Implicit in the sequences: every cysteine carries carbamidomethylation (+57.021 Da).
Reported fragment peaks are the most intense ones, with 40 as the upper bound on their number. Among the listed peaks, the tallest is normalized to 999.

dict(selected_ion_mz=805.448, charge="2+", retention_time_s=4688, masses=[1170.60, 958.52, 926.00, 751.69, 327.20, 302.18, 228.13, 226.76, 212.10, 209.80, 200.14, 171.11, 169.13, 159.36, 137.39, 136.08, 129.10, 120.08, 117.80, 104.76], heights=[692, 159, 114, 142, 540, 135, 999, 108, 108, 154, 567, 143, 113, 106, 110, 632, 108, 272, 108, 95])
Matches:
1. NIVIPDGVTVEINAR 90%
Modifications: none
Chemical formula: C70H120N20O23
Explained intensity: 55%
Bonds covered: 4 of 14
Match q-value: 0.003
From protein: Large ribosomal subunit protein uL6 alpha-beta domain-containing protein (PHATRDRAFT_19025, B7FUB2)
Measured neutral mass: 1608.881 Da
Assigned peaks: 228.13 is b2; 1170.60 is y11; 200.14 is a2; 327.20 is b3; 958.52 is y9

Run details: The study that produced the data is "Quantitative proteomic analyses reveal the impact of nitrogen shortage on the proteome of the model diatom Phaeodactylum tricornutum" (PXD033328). Source species: Phaeodactylum tricornutum. Sample details: strain: Pt1 CCMP2561; material: cells; time: 7 days. Proteolysis: trypsin. Note that the data were acquired on Q Exactive HF with HCD fragmentation.